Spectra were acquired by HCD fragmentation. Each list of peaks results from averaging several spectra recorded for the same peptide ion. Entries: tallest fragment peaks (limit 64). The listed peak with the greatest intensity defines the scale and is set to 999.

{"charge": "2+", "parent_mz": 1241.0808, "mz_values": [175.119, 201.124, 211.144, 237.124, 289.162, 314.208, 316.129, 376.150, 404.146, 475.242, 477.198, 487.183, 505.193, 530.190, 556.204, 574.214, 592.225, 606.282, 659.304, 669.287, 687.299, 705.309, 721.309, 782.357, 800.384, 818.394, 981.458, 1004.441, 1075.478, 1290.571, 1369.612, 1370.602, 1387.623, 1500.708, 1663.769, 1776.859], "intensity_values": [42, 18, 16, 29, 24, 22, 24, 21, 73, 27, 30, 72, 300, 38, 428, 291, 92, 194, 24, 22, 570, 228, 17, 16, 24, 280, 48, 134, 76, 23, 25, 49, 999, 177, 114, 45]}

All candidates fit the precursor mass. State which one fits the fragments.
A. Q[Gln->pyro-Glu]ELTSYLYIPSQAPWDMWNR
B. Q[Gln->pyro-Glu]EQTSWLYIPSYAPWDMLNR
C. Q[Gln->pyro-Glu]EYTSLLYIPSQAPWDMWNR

C (Q[Gln->pyro-Glu]EYTSLLYIPSQAPWDMWNR). b and y ions matched: 15 for A, 2 for B and 18 for C.

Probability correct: 0.99
Marked peaks: 1387.62 is y11, 687.30 is b6-H2O, 505.19 is b4, 574.21 is b5-H2O, 818.39 is b7, 705.31 is b6, 606.28 is y4, 1500.71 is y12, 1004.44 is y7, 1663.77 is y13, 592.23 is b5, 1075.48 is y8, 404.15 is b3, 487.18 is b4-H2O, 1370.60 is y11-NH3, 981.46 is b8, 1776.86 is y14, 175.12 is y1, 477.20 is a4, 475.24 is y3, 1369.61 is y11-H2O, 289.16 is y2, 800.38 is b7-H2O, 1290.57 is y10, 314.21 is internal SLL, 376.15 is a3, 201.12 is internal SL, 721.31 is y5, 211.14 is internal IP